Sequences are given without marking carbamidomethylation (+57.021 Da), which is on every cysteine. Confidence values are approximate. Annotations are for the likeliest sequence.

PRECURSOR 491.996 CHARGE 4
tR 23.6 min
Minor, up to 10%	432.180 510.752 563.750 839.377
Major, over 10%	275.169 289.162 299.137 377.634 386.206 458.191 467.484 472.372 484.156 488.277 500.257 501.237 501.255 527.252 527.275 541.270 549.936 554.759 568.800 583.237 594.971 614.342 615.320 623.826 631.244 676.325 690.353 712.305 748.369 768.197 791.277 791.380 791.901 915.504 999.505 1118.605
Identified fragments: 501.237 is y4, 791.380 is y14²⁺, 289.162 is y2, 712.305 is b7-H2O, 690.353 is y12²⁺, 568.800 is y9²⁺, 999.505 is y8, 676.325 is b12²⁺, 500.257 is y8²⁺
Likeliest peptide: VHFSDGSVHQEKLPDNR
Conf.: 90%
PTMs: none; Molecular formula: C84H129N27O28; Calculated monoisotopic mass: 1963.9500 Da; Matched intensity: 35%; Bond coverage: 7 of 16; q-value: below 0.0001; Taxon: Flavobacterium johnsoniae; Observed mass: 1963.955 Da; Order not fixed by the main ion series: V1-F3, S4-D5, G6-V8, Q10-K12, P14-D15, N16-R17

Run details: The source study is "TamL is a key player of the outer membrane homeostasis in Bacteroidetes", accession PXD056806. The sample was taken from Flavobacterium johnsoniae. Sample details: medium: CYE medium. Proteins were proteolysed with trypsin. The data come from timsTOF Pro.